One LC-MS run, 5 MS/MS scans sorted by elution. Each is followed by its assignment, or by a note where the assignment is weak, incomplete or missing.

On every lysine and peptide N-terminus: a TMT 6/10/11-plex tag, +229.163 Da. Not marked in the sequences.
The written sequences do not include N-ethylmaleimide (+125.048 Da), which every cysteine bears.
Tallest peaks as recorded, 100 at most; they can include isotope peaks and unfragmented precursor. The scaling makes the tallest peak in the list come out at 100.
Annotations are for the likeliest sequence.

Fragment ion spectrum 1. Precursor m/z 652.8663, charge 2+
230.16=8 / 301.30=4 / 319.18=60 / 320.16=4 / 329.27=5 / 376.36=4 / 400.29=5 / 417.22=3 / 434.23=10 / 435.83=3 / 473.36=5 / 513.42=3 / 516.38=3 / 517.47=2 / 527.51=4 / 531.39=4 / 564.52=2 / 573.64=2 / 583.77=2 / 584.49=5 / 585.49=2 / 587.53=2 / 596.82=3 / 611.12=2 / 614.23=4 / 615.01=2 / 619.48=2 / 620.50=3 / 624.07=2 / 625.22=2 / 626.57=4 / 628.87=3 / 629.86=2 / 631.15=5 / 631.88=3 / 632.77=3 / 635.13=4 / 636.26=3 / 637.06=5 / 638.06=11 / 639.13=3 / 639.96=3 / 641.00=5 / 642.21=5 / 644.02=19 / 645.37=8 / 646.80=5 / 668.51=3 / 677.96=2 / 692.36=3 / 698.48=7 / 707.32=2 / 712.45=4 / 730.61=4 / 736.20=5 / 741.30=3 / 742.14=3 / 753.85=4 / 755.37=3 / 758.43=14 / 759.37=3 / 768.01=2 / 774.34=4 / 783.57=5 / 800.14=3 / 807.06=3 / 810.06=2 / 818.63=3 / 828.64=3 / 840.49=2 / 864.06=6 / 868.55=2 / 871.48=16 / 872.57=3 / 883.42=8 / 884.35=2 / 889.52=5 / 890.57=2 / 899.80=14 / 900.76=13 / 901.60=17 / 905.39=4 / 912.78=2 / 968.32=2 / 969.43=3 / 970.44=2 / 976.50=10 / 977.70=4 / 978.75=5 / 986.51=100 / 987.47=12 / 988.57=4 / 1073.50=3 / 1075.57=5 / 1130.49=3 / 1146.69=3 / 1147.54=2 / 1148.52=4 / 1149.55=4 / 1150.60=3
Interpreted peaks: y3 +SGR 319.18 | y4 +N(+0.98) 434.23 | y7 +NIL 774.34 | y8 +M 905.39 | y9 +A 976.50 | b1 +V 329.27 | b2 +A 400.29 | b3 +M 531.39 | b4 +N 645.37 | b5 +I 758.43 | b6 +L 871.48 | b7 +N(+0.98) 986.51 | b8 +S 1073.50 | y4-NH3 417.22 | a1 301.30 | precursor-H2O++ 644.02 | b5 13C 759.37 | b6 13C 872.57 | b7 13C 987.47
Best match: VAMNILN(+0.98)SGR - firm
PTMs: deamidation on N7
Elemental formula: C52[13C]4H98N15[15N]O17S
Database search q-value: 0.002

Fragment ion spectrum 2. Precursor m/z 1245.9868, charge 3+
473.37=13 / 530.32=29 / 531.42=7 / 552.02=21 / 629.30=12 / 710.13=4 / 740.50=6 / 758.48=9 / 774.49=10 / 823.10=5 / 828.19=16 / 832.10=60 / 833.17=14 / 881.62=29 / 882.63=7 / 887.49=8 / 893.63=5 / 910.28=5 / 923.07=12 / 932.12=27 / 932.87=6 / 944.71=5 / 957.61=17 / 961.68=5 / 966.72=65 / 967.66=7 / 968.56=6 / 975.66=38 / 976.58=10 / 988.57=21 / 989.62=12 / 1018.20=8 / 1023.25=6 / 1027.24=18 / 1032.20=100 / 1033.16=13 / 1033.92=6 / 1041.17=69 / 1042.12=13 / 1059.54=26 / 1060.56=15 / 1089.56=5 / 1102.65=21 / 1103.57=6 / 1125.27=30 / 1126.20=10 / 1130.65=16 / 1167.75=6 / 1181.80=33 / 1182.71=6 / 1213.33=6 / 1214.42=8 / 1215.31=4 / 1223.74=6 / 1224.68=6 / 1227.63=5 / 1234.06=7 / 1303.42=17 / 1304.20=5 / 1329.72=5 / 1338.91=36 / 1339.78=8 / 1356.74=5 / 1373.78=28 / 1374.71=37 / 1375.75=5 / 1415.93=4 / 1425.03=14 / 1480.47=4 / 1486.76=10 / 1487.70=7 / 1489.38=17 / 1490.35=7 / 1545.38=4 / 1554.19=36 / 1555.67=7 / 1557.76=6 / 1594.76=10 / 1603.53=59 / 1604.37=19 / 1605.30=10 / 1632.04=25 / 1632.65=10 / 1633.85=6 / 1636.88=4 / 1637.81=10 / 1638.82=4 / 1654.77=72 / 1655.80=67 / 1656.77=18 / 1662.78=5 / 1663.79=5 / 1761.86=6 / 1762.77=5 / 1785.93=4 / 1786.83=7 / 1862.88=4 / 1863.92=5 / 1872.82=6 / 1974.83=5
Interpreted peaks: y2 +PK 473.37 | y3 +G 530.32 | y4 +V 629.30 | y5 +E 758.48 | y6 +E 887.49 | y7 +T 988.57 | y8 +A 1059.54 | y9 +A 1130.65 | y11 +EN 1373.78 | y12 +L 1486.76 | y13 +A 1557.76 | y14 +P 1654.77 | y14++ 828.19 | y15 +M 1785.93 | y15++ 893.63 | y16 +S 1872.82 | b6 1102.65 | b6++ 552.02 | b10++ 774.49 | b11 +D 1662.78 | b11++ 832.10 | b12 +V 1761.86 | b12++ 881.62 | b13 +T 1862.88 | b13++ 932.12 | b14++ +S 975.66 | b15++ +M 1041.17 | b16++ +P 1089.56 | b17++ +A 1125.27 | b18++ +L 1181.80 | b20++ +EN 1303.42 | b21++ +A 1338.91 | b23++ +AT 1425.03 | b24++ +E 1489.38 | b25++ +E 1554.19 | b26++ +V 1603.53 | b27++ +G 1632.04 | y5-H2O 740.50 | y10-NH3 1227.63 | y11-NH3 1356.74 | y14-H2O 1636.88 | y14-NH3 1637.81 | b14-H2O++ 966.72 | b15-H2O++ 1032.20 | b21-H2O++ 1329.72 | b26-NH3++ or b26-H2O++ 1594.76 | y3 13C 531.42 | y7 13C 989.62 | y8 13C 1060.56 | b6 13C 1103.57 | y12 13C 1487.70 | y14-NH3 13C 1638.82 | y14 13C 1655.80 | b11 13C 1663.79 | b12 13C 1762.77 | b13 13C 1863.92
Best match: ASLKEDSTQEDVTSMPALENAATEEVGPK via the M+1 peak - firm
PTMs: only the fixed ones
Elemental formula: C150[13C]12H267N36[15N]3O58S
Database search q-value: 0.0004

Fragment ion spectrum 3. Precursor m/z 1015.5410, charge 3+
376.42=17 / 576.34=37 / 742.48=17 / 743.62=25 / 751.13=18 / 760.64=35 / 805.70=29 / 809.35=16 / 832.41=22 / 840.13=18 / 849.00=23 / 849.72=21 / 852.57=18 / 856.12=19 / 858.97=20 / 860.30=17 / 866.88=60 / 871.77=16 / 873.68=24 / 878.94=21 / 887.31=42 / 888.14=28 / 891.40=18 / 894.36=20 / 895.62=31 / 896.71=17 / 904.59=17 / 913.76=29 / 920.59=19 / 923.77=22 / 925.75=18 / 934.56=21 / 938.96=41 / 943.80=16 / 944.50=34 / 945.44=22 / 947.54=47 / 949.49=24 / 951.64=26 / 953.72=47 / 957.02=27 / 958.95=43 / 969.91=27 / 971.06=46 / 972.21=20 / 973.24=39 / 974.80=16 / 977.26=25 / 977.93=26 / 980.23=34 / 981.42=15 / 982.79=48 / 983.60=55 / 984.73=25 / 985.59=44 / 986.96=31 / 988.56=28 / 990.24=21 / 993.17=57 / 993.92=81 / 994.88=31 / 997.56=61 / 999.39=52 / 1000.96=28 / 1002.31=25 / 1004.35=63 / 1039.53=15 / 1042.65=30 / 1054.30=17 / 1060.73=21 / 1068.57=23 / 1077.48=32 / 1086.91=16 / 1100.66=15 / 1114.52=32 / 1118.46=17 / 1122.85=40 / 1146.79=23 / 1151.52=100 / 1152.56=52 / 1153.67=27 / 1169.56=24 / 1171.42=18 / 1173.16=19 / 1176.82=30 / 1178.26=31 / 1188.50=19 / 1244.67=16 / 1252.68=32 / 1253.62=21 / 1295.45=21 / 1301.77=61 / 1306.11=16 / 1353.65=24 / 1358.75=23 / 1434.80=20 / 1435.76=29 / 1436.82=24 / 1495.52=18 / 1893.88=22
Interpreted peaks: y9 1054.30 | y10 +P 1151.52 | y10++ 576.34 | y11 +T 1252.68 | y14++ +PLF 805.70 | y15++ +S 849.00 | b6 760.64 | b7 +L 873.68 | b8 +A 944.50 | b13 1434.80 | y6 or b6-H2O 742.48 | b8 13C 945.44 | y10 13C 1152.56 | y11 13C 1253.62
Best match: VAATSTLASTSQSPLFTPPQSPDQINR via the M+1 peak - fair; alternatively VAATSTLASTSQ(+0.98)SPLFTPPQSPDQINR - speculative
Either deamidation, or the instrument picked a heavier isotope.

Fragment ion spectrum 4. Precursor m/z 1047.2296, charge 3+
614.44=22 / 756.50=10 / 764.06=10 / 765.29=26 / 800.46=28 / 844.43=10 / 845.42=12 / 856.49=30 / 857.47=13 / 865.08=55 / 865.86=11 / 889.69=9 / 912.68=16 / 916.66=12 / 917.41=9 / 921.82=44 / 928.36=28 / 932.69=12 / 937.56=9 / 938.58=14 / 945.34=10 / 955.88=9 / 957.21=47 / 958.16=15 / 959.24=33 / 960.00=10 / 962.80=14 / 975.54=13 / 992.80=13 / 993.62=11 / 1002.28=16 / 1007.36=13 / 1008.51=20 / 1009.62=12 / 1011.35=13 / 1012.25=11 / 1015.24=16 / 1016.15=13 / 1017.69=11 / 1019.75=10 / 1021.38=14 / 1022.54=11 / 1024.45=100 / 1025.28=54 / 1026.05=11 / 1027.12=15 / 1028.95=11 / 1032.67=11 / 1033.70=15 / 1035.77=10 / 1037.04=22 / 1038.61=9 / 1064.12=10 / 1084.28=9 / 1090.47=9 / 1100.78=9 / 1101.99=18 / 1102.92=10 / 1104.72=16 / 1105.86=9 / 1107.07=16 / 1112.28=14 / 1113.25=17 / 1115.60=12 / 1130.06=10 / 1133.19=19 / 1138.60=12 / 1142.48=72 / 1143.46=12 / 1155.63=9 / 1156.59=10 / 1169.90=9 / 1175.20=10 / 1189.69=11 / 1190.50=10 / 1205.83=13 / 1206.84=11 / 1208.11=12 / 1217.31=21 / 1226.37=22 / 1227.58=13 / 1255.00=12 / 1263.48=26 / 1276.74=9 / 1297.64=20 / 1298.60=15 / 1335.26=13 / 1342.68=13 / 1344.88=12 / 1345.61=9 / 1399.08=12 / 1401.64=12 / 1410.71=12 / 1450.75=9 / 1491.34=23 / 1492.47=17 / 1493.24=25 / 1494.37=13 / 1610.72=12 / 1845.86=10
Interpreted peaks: y4 614.44 | y7 +QAD 928.36 | y9 +NI 1155.63 | y11 +AA 1297.64 | y12 +I 1410.71 | y14 +AE 1610.72 | y17++ +KWE 1142.48 | b6 856.49 | b11++ 865.08 | b12++ +I 921.82 | b13++ +A 957.21 | b14++ +A 992.80 | b18++ 1205.83 | b19++ +D 1263.48 | b20++ +Y 1344.88 | y8-NH3 1024.45 | y9-NH3 1138.60 | b6 13C 857.47 | y8-NH3 13C 1025.28 | y11 13C 1298.60
Best match: LLNNGDKWEAEIAANIQADYLYR via the M+1 peak - fair; alternatively LLNN(+0.98)GDKWEAEIAANIQADYLYR - speculative

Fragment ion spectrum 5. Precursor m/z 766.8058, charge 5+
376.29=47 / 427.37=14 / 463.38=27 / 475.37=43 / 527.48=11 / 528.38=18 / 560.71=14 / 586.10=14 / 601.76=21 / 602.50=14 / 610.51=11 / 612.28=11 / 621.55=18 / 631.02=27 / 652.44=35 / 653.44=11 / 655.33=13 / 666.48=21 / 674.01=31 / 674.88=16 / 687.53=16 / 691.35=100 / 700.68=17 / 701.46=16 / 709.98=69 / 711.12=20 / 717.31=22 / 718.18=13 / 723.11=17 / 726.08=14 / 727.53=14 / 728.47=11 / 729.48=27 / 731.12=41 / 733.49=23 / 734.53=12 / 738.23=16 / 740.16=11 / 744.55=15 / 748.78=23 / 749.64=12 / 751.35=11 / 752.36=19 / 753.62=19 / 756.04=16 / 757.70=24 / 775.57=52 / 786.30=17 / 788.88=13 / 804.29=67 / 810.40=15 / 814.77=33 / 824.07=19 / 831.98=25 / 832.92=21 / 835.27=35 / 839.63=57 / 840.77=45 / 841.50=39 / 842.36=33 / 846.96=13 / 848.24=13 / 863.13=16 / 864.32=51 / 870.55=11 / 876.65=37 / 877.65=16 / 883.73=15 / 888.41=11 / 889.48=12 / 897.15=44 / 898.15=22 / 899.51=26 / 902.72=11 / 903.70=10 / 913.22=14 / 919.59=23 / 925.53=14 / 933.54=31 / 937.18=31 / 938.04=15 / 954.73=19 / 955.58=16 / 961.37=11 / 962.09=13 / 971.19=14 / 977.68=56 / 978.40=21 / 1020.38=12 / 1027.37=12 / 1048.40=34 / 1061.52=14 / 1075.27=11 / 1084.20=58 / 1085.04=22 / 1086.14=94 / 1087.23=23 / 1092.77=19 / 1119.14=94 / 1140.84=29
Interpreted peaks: y1 +K 376.29 | y2 +V 475.37 | y4 +IV 687.53 | y6 +PD 899.51 | y9++ +TFR 652.44 | y10++ +D 709.98 | y11++ +M 775.57 | b7++ 631.02 | b9++ +AE 731.12 | b14++ 1084.20 | b15++ +L 1140.84 | b20+++ 977.68 | b22+++ +PD 1048.40 | b23+++ +I 1086.14 | b24+++ +V 1119.14 | y15++ or b14-H2O++ 1075.27
Best match: SQMVDLKAEGYCEELMDTFRPDIVVK via the M+1 peak - firm
PTMs: only the fixed ones
Elemental formula: C161[13C]12H277N36[15N]3O51S3
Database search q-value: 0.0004

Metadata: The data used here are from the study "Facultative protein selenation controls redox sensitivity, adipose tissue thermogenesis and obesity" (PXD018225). Derived from Mus musculus. Cleavage enzyme: trypsin. Run on LTQ Orbitrap Velos, fragmented with CID. Fragment masses are of low resolution, good to about 0.5 m/z.